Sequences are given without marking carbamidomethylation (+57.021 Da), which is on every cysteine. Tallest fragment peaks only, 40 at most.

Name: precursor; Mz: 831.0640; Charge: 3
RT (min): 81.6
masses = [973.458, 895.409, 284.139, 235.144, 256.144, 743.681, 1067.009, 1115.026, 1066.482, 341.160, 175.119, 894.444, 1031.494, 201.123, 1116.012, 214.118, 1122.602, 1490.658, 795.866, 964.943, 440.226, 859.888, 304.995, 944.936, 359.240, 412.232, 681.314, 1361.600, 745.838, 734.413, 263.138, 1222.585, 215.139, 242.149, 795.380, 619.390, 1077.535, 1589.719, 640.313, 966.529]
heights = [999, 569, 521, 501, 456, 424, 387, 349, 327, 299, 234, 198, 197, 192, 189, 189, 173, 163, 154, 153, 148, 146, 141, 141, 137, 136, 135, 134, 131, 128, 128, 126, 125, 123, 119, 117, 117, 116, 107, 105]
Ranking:
1. VYPWGVAEVENSEHCDFIALR, probability 99%
Elemental formula: C112H163N29O34S | Theoretical neutral mass: 2490.1638 Da | Precursor mass error: +2.6 ppm | Bonds covered: 15 of 20 | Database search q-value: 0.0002 | Precursor neutral mass: 2490.170 Da
Annotated peaks: 973.458 is y17++, 895.409 is y15++, 284.139 is int(PW), 235.144 is a2+, 256.144 is int(PW-CO), 743.681 is y19+++, 1115.026 is y19++, 1066.482 is y18++, 341.160 is int(PWG), 175.119 is y1+, 894.444 is y7+, 1031.494 is y8+, 1490.658 is y12+, 964.943 is y17-NH3++, 440.226 is int(PWGV), 859.888 is y14++, 944.936 is y16++, 359.240 is y3+, 681.314 is y11++, 1361.600 is y11+, 745.838 is y12++, 734.413 is y6+, 263.138 is b2+, 795.380 is y13++, 619.390 is y5+, 1589.719 is y13+

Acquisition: Enzyme used for proteolysis: trypsin. For these measurements the instrument was Q Exactive HF-X and fragmentation was done by HCD.